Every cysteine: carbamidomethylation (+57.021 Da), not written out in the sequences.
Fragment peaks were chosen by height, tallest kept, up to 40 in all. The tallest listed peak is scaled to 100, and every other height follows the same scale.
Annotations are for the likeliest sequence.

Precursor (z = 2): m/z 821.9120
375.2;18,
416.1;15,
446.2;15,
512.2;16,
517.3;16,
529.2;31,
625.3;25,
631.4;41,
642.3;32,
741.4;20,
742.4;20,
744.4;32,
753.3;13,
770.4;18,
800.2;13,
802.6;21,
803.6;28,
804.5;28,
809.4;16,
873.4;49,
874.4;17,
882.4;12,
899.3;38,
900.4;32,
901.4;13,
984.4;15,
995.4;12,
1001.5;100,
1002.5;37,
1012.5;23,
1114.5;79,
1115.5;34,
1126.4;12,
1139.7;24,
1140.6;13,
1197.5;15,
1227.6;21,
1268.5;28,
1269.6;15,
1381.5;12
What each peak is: {"y3": 375.2, "y4": 446.2, "y5": 517.3, "y6": 631.4, "y7": 744.4, "y8": 873.4, "y9": 1001.5, "y10": 1114.5, "y11": 1227.6, "b4": 416.1, "b5": 529.2, "b6": 642.3, "b7": 770.4, "b8": 899.3, "b9": 1012.5, "b11": 1197.5, "b12": 1268.5, "b13": 1381.5, "b5-NH3": 512.2, "b6-NH3": 625.3, "b7-NH3": 753.3, "b8-NH3": 882.4, "b9-NH3": 995.4, "y9-NH3 or a9": 984.4, "y8+i": 874.4, "y9+i": 1002.5, "y10+i": 1115.5, "b12+i": 1269.6}
Top candidate: DNDALLQEINAALDK (0.99)
Modified residues: none
Formula: C69H115N19O27
Matched intensity: 76%

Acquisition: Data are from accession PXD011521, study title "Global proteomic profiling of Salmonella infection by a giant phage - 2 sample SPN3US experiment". Cells pelleted and boiled in SDS buffer; SDS-PAGE with six gel slices per lane; TCEP reduction, iodoacetamide alkylation, trypsin digestion; label-free HPLC-ESI-MS/MS on an LTQ Orbitrap Velos Pro. The digestion used trypsin. These spectra were measured on LTQ Orbitrap Velos. Expect fragment mass errors of up to 0.5 m/z.